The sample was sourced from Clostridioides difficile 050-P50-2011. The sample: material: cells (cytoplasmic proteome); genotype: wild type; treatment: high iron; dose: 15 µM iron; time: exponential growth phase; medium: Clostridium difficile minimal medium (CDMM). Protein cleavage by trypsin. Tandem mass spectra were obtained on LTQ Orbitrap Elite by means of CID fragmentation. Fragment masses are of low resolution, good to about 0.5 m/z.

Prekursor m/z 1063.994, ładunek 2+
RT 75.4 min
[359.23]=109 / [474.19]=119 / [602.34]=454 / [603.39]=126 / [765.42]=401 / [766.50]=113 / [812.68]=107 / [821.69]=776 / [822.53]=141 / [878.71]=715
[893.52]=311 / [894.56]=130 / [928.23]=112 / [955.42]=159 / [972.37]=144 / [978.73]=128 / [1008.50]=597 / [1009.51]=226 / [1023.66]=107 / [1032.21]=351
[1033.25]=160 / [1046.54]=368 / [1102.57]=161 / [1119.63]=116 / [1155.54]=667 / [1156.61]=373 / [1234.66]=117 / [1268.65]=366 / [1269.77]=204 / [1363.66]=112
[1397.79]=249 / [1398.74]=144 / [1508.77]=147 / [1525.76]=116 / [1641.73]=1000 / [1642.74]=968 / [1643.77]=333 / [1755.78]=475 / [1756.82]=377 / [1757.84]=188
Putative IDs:
#1 GNTVNPM(ox)ELFDQYGADALR [firm]
PTMs: oxidation on M7
Theoretical neutral mass: 2125.9739 Da
Precursor neutral mass: 2125.973 Da
Residues the ladder does not order: G1-N2, P6-M7, G14-A15, A17-R19
Matched peaks: 359.23 = y3 | 474.19 = y4 | 602.34 = y6 | 765.42 = y7 | 893.52 = y8 | 1008.50 = y9 | 1155.54 = y10 | 1268.65 = y11 | 1397.79 = y12 | 1641.73 = y14 | 821.69 = y14 2+ | 1755.78 = y15 | 878.71 = y15 2+ | 928.23 = y16 2+ | 978.73 = y17 2+ | 972.37 = b9 | 1119.63 = b10 | 1234.66 = b11 | 1525.76 = b13 | 955.42 = b9-NH3 | 1102.57 = b10-NH3 | 1508.77 = b13-NH3 | 603.39 = y6 13C | 766.50 = y7 13C | 894.56 = y8 13C | 1009.51 = y9 13C | 1156.61 = y10 13C | 1269.77 = y11 13C | 1398.74 = y12 13C | 1642.74 = y14 13C | 1756.82 = y15 13C